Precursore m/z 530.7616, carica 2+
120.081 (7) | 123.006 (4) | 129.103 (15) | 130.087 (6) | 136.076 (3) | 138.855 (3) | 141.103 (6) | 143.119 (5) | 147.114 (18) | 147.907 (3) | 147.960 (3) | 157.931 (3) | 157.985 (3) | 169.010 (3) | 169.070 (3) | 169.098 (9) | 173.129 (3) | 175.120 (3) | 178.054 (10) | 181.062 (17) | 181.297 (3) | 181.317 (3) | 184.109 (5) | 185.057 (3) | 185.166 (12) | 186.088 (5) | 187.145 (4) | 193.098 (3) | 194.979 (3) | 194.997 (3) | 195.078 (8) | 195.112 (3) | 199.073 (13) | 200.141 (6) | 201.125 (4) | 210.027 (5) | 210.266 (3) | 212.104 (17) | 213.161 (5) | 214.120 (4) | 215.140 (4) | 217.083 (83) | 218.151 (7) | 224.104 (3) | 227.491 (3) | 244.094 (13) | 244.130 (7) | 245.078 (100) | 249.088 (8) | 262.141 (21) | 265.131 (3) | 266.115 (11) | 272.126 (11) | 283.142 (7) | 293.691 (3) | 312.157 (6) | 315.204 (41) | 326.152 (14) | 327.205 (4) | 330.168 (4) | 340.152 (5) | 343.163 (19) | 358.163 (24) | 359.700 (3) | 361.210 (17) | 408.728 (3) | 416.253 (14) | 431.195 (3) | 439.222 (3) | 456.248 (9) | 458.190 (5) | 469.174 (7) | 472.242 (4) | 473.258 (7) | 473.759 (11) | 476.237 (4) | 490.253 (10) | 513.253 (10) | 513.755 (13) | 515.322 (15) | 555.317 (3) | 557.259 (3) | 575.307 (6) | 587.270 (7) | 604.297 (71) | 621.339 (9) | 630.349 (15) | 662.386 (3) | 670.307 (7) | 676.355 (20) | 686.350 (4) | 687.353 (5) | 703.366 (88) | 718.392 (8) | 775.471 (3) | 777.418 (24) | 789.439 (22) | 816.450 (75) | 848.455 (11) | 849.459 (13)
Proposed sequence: DEIVNEVDK
Estimated confidence: 50%
Close rivals: DELVNEVDK, probability 50%
The I/L forms fit the peaks equally well.
Neutral mass: 1059.509 Da
Labelled peaks, assuming the first: y1-H2O (129.103) | y1-NH3 (130.087) | y1 (147.114) | internal-IV-CO (185.166) | internal-IV (213.161) | internal-VN (214.120) | a2 (217.083) | internal-NE (244.094) | y2-H2O (244.130) | b2 (245.078) | y2 (262.141) | internal-IVN (327.205) | a3 (330.168) | b3-H2O (340.152) | internal-VNE (343.163) | b3 (358.163) | y3 (361.210) | y7 2+ (408.728) | b4-H2O (439.222) | internal-EIVN (456.248) | internal-NEVD (458.190) | y4-H2O (472.242) | y4 (490.253) | y5-NH3 (587.270) | y5 (604.297) | y6 (703.366) | y7 (816.450)

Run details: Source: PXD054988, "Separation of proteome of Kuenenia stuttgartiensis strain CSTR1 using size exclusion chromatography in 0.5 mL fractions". Organism: Candidatus Kuenenia stuttgartensis. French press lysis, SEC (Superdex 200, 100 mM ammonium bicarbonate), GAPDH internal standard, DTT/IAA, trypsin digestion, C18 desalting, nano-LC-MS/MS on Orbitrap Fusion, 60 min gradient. Sample details: run type: fraction series; strain: CSTR1; material: cell extract; extract: size exclusion fraction F18 (0.5 mL); fraction: F18. Digestion: trypsin. For these measurements the instrument was Orbitrap Fusion and fragmentation was done by HCD.